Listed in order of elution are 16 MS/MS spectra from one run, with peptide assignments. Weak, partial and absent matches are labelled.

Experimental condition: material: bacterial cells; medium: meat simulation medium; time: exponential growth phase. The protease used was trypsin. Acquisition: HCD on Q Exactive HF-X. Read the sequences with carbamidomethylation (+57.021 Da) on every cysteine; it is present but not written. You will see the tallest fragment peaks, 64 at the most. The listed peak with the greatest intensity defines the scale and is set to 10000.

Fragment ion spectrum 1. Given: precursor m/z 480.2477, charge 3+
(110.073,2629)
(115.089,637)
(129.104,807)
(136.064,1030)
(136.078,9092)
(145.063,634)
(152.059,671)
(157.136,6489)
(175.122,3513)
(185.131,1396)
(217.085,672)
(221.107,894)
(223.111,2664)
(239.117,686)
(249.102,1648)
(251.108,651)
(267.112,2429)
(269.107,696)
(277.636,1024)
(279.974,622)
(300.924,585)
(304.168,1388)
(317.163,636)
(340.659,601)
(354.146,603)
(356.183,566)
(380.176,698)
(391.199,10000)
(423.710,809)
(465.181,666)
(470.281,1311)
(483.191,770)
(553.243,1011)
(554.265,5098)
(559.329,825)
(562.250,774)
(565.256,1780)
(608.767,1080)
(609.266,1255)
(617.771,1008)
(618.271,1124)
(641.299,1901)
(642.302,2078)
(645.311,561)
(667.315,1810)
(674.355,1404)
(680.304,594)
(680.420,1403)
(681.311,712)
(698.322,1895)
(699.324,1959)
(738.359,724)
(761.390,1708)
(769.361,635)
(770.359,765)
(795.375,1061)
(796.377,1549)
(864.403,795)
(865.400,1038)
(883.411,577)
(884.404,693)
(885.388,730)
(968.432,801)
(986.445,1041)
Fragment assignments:
mz,ion
559.329,y5
674.355,y6 +D
761.390,y7 +S
565.256,b6
110.073,imm H
ID: GHQGGQLSDANNIK
Match probability: 0.90
Other candidates: n/a
Theoretical neutral mass: 1437.6961 Da
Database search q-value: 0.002
Order not shown by the fragments: G1-Q6, A10-K14

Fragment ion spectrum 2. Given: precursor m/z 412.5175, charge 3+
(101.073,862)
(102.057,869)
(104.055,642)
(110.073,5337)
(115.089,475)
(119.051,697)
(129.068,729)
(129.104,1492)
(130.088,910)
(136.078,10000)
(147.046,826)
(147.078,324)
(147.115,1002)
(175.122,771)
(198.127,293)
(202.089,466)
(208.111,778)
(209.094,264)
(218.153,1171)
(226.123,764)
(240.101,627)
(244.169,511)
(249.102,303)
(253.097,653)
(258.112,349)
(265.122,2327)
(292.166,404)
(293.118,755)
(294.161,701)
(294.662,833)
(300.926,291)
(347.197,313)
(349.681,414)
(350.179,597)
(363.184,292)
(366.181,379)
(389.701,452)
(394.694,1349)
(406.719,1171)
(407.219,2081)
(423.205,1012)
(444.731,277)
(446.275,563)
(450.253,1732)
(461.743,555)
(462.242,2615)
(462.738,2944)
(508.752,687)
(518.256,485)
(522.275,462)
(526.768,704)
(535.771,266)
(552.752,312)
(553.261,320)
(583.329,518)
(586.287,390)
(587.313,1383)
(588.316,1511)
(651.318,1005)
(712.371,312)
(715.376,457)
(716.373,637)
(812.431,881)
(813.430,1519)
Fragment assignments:
mz,ion
147.115,y1 +K
244.169,y2 +P
552.752,y9++
130.088,y1-NH3
104.055,imm M
110.073,imm H
136.078,imm Y
ID: MMDNHEYAPK
Match probability: 0.90
Other candidates: n/a
Theoretical neutral mass: 1234.5111 Da
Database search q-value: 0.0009
Order not shown by the fragments: M2-A8

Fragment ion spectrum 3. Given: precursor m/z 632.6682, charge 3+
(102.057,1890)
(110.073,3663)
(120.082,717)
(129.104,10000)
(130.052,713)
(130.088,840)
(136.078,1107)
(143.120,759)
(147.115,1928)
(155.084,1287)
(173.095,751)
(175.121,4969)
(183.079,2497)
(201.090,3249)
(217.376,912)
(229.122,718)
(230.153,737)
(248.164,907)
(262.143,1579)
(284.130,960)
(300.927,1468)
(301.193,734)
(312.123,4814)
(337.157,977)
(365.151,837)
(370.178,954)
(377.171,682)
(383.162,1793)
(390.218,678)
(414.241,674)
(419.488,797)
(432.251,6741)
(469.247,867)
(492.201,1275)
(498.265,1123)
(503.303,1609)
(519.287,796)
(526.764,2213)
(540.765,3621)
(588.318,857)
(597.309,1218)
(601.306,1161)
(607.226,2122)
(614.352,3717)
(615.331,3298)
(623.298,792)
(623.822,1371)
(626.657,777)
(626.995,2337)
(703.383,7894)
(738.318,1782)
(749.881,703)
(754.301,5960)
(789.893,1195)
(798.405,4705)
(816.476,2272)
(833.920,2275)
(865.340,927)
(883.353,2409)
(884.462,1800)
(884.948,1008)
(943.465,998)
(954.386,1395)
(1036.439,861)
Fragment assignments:
mz,ion
175.121,y1 +R
390.218,y3 +SQ
503.303,y4 +L
703.383,y6 +AE
816.476,y7 +I
749.881,y13++
798.405,y14++ +P
833.920,y15++ +A
884.462,y16++ +T
230.153,b2 +KT
301.193,b3 +A
943.465,b9
540.765,b10++ +H
597.309,b11++ +I
789.893,y14-NH3++
623.822,b12-H2O++
626.657,p-H2O+++
626.995,p-NH3+++
102.057,imm E
110.073,imm H
ID: KTAPNETSNHIAELSQR
Match probability: 0.90
Other candidates: n/a
Theoretical neutral mass: 1894.9497 Da
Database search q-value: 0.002
Order not shown by the fragments: N5-N9, A12-E13, S15-Q16

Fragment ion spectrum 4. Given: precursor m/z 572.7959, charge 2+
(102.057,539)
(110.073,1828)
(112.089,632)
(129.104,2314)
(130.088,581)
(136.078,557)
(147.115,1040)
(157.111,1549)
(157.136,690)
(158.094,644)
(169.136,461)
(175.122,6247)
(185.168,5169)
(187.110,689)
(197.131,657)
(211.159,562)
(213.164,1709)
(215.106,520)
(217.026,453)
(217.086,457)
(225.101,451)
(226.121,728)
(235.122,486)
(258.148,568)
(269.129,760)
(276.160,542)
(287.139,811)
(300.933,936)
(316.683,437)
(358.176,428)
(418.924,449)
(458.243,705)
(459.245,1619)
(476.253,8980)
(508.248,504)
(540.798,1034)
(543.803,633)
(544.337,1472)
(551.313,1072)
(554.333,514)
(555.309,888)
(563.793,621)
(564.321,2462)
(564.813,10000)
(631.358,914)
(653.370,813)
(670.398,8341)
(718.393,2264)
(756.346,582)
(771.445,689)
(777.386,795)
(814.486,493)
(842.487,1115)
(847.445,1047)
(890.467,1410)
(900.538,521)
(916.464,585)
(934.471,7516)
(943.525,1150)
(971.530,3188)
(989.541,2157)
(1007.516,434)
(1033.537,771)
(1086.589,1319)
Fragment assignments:
mz,ion
147.115,y1 +K
276.160,y2 +E
1007.516,y9
225.101,b2 +HS
756.346,b7
129.104,y1-H2O
130.088,y1-NH3
258.148,y2-H2O
943.525,y9-CH4SO
934.471,b9-CH4SO
540.798,p-CH4SO++
563.793,p-H2O++
102.057,imm E
110.073,imm H
ID: HSEM(ox)LAAIEK
Match probability: 0.90
Other candidates: n/a
Theoretical neutral mass: 1143.5594 Da
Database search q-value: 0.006
Order not shown by the fragments: E3-A7

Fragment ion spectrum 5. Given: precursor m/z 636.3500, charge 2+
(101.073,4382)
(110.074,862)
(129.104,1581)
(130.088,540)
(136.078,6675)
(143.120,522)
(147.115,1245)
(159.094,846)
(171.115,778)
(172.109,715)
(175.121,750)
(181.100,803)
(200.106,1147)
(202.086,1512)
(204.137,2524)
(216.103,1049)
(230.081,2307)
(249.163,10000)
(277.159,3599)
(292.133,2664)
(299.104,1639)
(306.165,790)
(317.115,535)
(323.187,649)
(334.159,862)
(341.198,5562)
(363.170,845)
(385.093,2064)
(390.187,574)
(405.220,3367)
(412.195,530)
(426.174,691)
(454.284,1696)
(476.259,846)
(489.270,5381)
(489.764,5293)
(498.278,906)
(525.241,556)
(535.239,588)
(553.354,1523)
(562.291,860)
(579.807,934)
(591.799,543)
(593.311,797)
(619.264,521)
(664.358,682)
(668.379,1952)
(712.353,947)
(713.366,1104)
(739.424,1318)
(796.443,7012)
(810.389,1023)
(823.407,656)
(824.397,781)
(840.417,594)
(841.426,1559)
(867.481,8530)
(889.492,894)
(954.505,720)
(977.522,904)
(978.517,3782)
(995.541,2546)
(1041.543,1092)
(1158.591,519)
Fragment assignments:
mz,ion
147.115,y1 +K
204.137,y2 +G
341.198,y3 +H
454.284,y4 +I
553.354,y5 +V
668.379,y6 +D
739.424,y7 +A
796.443,y8 +G
867.481,y9 +A
995.541,y10 +Q
498.278,y10++
579.807,y11++ +Y
277.159,b2 +LY
405.220,b3 +Q
476.259,b4 +A
129.104,y1-H2O
130.088,y1-NH3
323.187,y3-H2O
977.522,y10-H2O
978.517,y10-NH3
489.270,y10-H2O++
489.764,y10-NH3++
249.163,a2
172.109,int(QA-CO)
200.106,int(QA)
292.133,int(YQ)
363.170,int(YQA)
101.073,imm Q
110.074,imm H
136.078,imm Y
ID: LYQAGADVIHGK
Match probability: 0.99
Other candidates: n/a
Theoretical neutral mass: 1270.6670 Da
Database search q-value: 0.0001
Order not shown by the fragments: none

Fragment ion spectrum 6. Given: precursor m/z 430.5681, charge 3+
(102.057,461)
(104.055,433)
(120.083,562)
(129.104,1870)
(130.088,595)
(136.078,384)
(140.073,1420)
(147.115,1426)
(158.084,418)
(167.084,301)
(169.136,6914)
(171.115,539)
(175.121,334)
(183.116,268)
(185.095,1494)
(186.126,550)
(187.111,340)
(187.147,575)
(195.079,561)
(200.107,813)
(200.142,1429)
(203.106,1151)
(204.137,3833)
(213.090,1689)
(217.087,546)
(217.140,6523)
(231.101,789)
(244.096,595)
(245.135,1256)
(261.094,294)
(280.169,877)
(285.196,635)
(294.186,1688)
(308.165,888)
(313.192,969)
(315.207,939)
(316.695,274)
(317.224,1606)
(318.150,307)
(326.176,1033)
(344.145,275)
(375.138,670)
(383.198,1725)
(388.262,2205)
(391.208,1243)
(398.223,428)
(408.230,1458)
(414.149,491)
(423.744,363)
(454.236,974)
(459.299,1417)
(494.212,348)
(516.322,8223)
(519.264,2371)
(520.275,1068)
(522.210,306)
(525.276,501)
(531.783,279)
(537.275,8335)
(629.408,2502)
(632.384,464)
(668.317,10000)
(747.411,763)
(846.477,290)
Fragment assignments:
mz,ion
175.121,y1 +R
632.384,y5
316.695,y5++
747.411,y6 +D
846.477,y7 +V
423.744,y7++
531.783,y9++ +TD
525.276,b5-H2O
200.142,a2
102.057,imm E
ID: NITDVDSEIKR
Match probability: 0.90
Other candidates: n/a
Theoretical neutral mass: 1288.6623 Da
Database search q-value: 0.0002
Order not shown by the fragments: N1-I2, T3-D4, S7-K10

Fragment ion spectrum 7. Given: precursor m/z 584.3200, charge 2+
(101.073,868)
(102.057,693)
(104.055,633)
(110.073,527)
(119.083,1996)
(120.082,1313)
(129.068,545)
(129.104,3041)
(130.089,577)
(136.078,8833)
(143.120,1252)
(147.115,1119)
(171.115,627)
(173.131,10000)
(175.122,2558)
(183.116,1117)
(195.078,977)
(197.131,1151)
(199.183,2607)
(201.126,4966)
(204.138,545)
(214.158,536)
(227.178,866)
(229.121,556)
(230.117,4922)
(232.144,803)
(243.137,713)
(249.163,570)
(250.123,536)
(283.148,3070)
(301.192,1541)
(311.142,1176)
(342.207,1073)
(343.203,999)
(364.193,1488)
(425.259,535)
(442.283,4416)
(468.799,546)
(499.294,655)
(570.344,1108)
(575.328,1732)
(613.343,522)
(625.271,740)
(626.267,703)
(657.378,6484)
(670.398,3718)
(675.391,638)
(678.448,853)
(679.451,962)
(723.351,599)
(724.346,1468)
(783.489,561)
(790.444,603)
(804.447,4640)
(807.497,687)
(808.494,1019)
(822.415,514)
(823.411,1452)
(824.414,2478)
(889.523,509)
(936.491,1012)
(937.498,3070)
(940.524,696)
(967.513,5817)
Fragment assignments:
mz,ion
175.122,y1 +R
232.144,y2 +G
442.283,y4 +PI
570.344,y5 +Q
657.378,y6 +S
804.447,y7 +F
967.513,y8 +Y
201.126,b2 +SI
364.193,b3 +Y
823.411,b7
936.491,b8 +I
425.259,y4-NH3
183.116,b2-H2O
173.131,a2
143.120,int(IG-CO)
171.115,int(IG)
283.148,int(YF-CO)
311.142,int(YF)
101.073,imm Q
120.082,imm F
136.078,imm Y
ID: SIYFSQPIGR
Match probability: 0.99
Other candidates: n/a
Theoretical neutral mass: 1166.6084 Da
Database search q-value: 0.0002
Order not shown by the fragments: S1-I2

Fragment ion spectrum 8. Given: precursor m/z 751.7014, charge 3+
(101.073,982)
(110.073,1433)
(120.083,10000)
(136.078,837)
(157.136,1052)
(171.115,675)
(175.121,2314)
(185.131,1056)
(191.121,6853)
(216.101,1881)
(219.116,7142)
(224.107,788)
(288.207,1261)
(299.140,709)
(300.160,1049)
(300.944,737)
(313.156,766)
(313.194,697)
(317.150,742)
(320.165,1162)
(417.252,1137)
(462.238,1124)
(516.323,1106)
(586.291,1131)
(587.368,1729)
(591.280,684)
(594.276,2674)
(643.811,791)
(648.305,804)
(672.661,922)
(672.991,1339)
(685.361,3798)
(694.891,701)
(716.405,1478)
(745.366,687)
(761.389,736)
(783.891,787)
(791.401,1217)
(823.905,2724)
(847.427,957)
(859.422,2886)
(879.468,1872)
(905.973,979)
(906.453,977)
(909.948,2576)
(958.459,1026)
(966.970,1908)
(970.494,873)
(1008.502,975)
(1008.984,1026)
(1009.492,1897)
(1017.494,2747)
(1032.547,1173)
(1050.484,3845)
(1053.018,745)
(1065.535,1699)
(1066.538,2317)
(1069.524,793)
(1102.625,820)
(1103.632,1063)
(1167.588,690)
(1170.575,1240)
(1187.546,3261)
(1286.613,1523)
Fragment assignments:
mz,ion
175.121,y1 +R
462.238,y4 +SAE
591.280,y5 +E
791.401,y7 +SL
1050.484,y10 +GSD
1187.546,y11 +H
594.276,y11++
1286.613,y12 +V
643.811,y12++
823.905,y15++ +FNV
859.422,y16++ +A
909.948,y17++ +T
966.970,y18++ +N
1017.494,y19++ +T
1053.018,y20++ +A
219.116,b2 +FA
320.165,b3 +T
958.459,y18-NH3++
1008.984,y19-NH3++
191.121,a2
745.366,p-H2O+++
216.101,int(TN)
299.140,int(TNT-H2O)
317.150,int(TNT)
110.073,imm H
120.083,imm F
1009.492,y19-NH3++ 13C
ID: FATNTAFNVVHGSDSLESAER isolated at M+1
Match probability: 0.90
Other candidates: n/a
Theoretical neutral mass: 2251.0505 Da
Order not shown by the fragments: F7-V9, G12-D14, S15-L16, S18-E20
Probably mixed in: LAQEVQGNEHISALIESEQR/3 at m/z 751.06, with b2 185.131, b3 313.194, y5 648.305, y6 761.389, y9 1032.547

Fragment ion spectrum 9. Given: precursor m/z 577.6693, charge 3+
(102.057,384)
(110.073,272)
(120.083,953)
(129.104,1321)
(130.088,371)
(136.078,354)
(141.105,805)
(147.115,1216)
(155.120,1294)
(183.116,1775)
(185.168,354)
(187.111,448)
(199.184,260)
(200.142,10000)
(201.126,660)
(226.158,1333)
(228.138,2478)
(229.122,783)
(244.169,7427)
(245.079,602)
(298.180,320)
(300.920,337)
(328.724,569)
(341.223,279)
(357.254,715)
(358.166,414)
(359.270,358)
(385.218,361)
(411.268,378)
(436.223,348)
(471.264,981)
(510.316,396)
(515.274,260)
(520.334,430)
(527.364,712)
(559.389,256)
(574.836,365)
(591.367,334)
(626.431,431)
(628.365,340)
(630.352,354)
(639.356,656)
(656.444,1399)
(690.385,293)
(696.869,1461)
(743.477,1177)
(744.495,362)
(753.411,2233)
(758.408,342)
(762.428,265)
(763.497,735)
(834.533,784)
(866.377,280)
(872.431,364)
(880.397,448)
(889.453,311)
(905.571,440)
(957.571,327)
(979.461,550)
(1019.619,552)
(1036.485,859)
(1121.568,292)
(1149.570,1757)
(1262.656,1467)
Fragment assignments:
mz,ion
147.115,y1 +K
359.270,y3 +IV
559.389,y5 +TV
656.444,y6 +P
328.724,y6++
743.477,y7 +S
957.571,y9 +DV
889.453,b7
129.104,y1-H2O
130.088,y1-NH3
515.274,b4-NH3
872.431,b7-NH3
436.223,b7-H2O++
102.057,imm E
120.083,imm F
ID: QKQFLEDVSPTVIVK
Match probability: 0.90
Other candidates: n/a
Theoretical neutral mass: 1729.9614 Da
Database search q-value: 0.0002
Order not shown by the fragments: Q1-E6, T11-V12, I13-V14
Probably mixed in: NILDEENAAHVGIIPK/3 at m/z 578.32, with b2 228.138, y2 244.169, b3 341.223, y3 357.254, y5 527.364, y6 626.431, y7 763.497, y8 834.533, y9 905.571, y10 1019.619

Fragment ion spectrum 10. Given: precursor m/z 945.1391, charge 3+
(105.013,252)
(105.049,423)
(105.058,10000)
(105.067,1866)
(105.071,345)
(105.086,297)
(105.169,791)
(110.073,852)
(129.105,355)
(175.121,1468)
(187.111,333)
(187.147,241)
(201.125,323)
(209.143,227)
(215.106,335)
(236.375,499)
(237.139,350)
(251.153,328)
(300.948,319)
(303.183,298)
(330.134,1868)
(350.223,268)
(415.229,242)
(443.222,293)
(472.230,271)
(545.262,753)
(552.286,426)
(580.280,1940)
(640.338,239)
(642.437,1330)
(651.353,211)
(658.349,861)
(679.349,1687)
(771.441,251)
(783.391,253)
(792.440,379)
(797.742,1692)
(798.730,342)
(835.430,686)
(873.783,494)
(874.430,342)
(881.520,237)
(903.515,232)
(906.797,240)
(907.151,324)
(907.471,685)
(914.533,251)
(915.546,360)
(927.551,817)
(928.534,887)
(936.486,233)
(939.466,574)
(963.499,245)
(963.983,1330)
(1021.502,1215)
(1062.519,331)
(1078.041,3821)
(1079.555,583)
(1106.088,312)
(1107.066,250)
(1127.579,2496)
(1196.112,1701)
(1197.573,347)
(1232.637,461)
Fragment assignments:
mz,ion
175.121,y1 +R
303.183,y3 +AG
936.486,y8
1232.637,y11 +PQA
963.983,y17++
1021.502,y18++ +D
1078.041,y19++ +I
1127.579,y20++ +V
1196.112,y21++ +H
835.430,y22+++ +I
873.783,y23+++ +D
906.797,y24+++ +V
215.106,b2 +DV
330.134,b3 +D
443.222,b4 +I
580.280,b5 +H
679.349,b6 +V
792.440,b7 +I
907.471,b8 +D
187.111,a2
552.286,a5
651.353,a6
939.466,p-NH3+++
209.143,int(HV-CO)
237.139,int(HV)
251.153,int(IH)
350.223,int(IHV)
110.073,imm H
ID: DVDIHVIDSNYSSRPQAYLVEEAGR
Match probability: 0.90
Other candidates: n/a
Theoretical neutral mass: 2832.3678 Da
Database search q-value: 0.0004
Order not shown by the fragments: S9-R14, P15-A17, Y18-E22, A23-G24

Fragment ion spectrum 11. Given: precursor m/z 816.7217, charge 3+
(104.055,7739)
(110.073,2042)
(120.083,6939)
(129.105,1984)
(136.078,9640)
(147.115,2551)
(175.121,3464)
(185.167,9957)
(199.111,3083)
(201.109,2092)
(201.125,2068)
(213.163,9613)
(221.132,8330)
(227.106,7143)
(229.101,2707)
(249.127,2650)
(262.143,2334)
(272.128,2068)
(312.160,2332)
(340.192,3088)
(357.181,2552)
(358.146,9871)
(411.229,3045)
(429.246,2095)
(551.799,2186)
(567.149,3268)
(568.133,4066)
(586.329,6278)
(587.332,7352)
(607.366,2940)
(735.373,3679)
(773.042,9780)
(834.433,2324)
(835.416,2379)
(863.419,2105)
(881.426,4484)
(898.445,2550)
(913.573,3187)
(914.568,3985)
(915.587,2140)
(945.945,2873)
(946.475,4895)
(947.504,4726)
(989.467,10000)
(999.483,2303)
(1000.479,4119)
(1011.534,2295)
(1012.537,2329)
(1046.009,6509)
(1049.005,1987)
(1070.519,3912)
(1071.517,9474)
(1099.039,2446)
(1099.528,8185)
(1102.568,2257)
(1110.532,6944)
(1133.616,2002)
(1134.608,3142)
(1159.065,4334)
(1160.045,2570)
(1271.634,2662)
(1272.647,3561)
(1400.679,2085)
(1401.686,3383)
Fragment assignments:
mz,ion
175.121,y1 +R
607.366,y5
1102.568,y9
551.799,y9++
735.373,y12++ +YGF
881.426,y14++ +YE
945.945,y15++ +E
989.467,y16++ +S
1046.009,y17++ +L
1110.532,y18++ +E
1159.065,y19++ +P
773.042,y19+++
229.101,b2 +MP
358.146,b3 +E
947.504,y8-H2O
201.109,a2
340.192,int(PEL)
104.055,imm M
110.073,imm H
120.083,imm F
136.078,imm Y
ID: MPELSEYEYGFHDKDVSVFR
Match probability: 0.99
Other candidates: n/a
Theoretical neutral mass: 2447.1104 Da
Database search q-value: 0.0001
Order not shown by the fragments: Y7-E8, Y9-F11, H12-D15, V16-F19

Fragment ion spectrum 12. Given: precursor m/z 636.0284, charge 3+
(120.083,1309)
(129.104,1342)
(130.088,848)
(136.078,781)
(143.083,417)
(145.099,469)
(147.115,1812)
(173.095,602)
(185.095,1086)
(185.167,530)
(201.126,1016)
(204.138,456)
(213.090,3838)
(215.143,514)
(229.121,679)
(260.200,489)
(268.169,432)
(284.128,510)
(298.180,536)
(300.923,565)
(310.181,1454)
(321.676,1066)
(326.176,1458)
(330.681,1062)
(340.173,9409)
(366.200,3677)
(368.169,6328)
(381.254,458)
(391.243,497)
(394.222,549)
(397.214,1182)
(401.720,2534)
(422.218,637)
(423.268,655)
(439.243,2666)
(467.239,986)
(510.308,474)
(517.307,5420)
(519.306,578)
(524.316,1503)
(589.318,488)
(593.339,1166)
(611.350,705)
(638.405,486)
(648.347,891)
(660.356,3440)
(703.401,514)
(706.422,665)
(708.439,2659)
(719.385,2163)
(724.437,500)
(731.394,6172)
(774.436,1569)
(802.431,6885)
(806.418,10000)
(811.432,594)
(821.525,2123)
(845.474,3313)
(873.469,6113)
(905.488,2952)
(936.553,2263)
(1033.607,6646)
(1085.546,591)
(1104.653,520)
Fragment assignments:
mz,ion
147.115,y1 +K
310.181,y2 +Y
423.268,y3 +L
524.316,y4 +T
708.439,y6 +AL
821.525,y7 +I
936.553,y8 +D
1033.607,y9 +P
517.307,y9++
1104.653,y10 +A
589.318,b5
660.356,b6 +A
330.681,b6++
731.394,b7 +A
366.200,b7++
802.431,b8 +A
401.720,b8++
873.469,b9 +A
1085.546,b11 +PD
129.104,y1-H2O
130.088,y1-NH3
774.436,y15-H2O++
321.676,b6-H2O++
703.401,a7
845.474,a9
143.083,int(AA)
145.099,int(TA-CO)
173.095,int(TA)
185.095,int(PS)
201.126,int(DI-CO)
213.090,int(PD)
215.143,int(LT)
229.121,int(DI)
284.128,int(APD)
326.176,int(PDI)
397.214,int(APDI)
611.350,int(PDIALT)
120.083,imm F
136.078,imm Y
ID: RPSFTAAAAPDIALTLYK
Match probability: 0.99
Other candidates: n/a
Theoretical neutral mass: 1905.0360 Da
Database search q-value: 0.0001
Order not shown by the fragments: R1-T5, A13-L14

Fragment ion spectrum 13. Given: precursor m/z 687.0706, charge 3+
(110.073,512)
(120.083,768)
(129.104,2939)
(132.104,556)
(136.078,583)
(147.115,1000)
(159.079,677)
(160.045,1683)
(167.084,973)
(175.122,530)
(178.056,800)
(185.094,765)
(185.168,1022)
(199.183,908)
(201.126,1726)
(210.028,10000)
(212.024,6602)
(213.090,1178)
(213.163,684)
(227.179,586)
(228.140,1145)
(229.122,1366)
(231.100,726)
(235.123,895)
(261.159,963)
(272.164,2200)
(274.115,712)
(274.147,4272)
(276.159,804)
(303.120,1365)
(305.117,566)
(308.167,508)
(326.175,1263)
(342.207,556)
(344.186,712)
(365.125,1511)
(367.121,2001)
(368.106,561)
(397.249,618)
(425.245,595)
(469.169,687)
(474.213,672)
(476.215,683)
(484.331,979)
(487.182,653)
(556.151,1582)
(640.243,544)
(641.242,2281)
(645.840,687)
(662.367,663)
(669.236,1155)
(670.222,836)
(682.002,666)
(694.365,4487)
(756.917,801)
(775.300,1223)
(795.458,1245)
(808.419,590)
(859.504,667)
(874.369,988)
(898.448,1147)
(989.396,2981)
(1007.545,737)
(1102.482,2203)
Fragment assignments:
mz,ion
147.115,y1 +K
276.159,y2 +E
795.458,y14++
859.504,y15++ +K
229.122,b2 +DI
342.207,b3 +I
129.104,y1-H2O
201.126,a2
120.083,imm F
ID: DIIKPGITTLEIDKFVEK
Match probability: 0.90
Other candidates: n/a
Theoretical neutral mass: 2058.1613 Da
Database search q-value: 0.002
Order not shown by the fragments: D1-I2, P5-V16

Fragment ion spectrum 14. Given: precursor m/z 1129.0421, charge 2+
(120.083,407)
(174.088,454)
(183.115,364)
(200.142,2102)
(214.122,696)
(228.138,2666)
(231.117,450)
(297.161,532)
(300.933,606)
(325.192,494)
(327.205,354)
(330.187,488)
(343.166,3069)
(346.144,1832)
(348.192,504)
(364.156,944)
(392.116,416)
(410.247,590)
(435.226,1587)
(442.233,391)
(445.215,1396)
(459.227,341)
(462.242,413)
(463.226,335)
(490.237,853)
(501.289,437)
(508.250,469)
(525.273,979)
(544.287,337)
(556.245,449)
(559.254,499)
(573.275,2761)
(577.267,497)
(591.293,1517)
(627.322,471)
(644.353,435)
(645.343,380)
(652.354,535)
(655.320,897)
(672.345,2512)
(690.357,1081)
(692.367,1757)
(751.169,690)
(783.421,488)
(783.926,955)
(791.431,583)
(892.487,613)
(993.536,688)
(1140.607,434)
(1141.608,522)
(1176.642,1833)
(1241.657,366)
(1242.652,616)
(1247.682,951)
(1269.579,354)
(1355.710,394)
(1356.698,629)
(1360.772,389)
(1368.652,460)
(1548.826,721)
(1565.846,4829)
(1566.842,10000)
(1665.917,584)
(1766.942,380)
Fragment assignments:
mz,ion
1176.642,y10
1247.682,y11 +A
1360.772,y12 +L
392.116,b3 +M(ox)ED
120.083,imm F
ID: M(ox)EDWDGFLAPYQQTVAELK
Match probability: 0.60
Other candidates: n/a

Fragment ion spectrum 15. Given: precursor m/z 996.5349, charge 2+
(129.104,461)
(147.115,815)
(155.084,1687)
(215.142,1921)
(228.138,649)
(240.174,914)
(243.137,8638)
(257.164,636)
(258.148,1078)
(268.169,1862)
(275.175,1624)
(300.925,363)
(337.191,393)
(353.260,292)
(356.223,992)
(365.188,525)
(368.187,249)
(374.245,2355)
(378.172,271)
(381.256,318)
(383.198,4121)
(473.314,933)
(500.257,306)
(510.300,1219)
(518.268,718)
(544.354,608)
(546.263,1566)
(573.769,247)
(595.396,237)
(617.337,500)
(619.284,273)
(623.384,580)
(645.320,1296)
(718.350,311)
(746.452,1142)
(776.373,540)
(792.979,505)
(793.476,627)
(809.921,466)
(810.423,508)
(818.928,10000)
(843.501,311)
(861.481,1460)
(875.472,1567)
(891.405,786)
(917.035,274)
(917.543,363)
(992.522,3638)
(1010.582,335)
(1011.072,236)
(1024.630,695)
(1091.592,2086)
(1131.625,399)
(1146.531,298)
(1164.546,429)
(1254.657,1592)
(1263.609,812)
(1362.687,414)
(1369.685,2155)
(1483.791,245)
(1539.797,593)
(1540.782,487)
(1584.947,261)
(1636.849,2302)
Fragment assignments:
mz,ion
147.115,y1 +K
275.175,y2 +Q
374.245,y3 +V
473.314,y4 +V
544.354,y5 +A
746.452,y7 +TT
861.481,y8 +D
992.522,y9 +M
1091.592,y10 +V
1254.657,y11 +Y
1369.685,y12 +D
1539.797,y14 +GI
1636.849,y15 +P
818.928,y15++
875.472,y16++ +I
243.137,b2 +LE
356.223,b3 +I
510.300,b5 +PG
623.384,b6 +I
129.104,y1-H2O
257.164,y2-H2O
258.148,y2-NH3
809.921,y15-H2O++
810.423,y15-NH3++
215.142,a2
155.084,int(PG)
228.138,int(VQ)
268.169,int(IPG)
378.172,int(DYV)
381.256,int(IPGI)
383.198,int(PGID)
546.263,int(PGIDY)
ID: LEIPGIDYVMDTTAVVQK
Match probability: 0.99
Other candidates: n/a
Theoretical neutral mass: 1991.0285 Da
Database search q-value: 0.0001
Order not shown by the fragments: L1-E2

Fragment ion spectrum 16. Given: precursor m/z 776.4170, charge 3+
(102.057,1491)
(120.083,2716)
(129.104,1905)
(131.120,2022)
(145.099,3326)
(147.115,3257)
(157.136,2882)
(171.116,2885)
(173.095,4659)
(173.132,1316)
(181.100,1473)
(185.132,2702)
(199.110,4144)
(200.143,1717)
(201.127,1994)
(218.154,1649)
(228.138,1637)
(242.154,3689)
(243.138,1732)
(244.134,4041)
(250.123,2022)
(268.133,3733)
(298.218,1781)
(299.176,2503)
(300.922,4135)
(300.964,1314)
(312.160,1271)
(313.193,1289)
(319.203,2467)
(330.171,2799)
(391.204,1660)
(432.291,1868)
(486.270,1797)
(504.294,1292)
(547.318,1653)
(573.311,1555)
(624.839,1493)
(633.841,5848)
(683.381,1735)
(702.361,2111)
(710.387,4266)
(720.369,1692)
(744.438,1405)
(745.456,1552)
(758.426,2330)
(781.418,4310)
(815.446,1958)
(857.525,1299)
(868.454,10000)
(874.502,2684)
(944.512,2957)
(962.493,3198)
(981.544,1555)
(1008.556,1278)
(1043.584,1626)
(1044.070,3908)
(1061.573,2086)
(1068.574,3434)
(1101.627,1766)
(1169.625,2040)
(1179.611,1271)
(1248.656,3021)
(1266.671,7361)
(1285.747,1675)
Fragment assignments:
mz,ion
147.115,y1 +K
218.154,y2 +A
319.203,y3 +T
432.291,y4 +L
547.318,y5 +D
710.387,y6 +Y
781.418,y7 +A
868.454,y8 +S
981.544,y9 +L
1068.574,y10 +S
1169.625,y11 +T
1266.671,y12 +P
633.841,y12++
683.381,y13++ +V
173.095,b2 +TA
244.134,b3 +A
391.204,b4 +F
504.294,b5 +L
720.369,b7 +ES
962.493,b9 +LE
1061.573,b10 +V
129.104,y1-H2O
200.143,y2-H2O
201.127,y2-NH3
1248.656,y12-H2O
624.839,y12-H2O++
702.361,b7-H2O
815.446,b8-H2O
145.099,a2
171.116,int(PT-CO)
181.100,int(PT-H2O)
199.110,int(PT)
243.138,int(LE)
312.160,int(LES-H2O)
330.171,int(LES)
102.057,imm E
120.083,imm F
ID: TAAFLESLEVPTSLSAYDLTAK
Match probability: 0.99
Other candidates: n/a
Theoretical neutral mass: 2326.1944 Da
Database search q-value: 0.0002
Order not shown by the fragments: T1-A2, E6-S7, L8-E9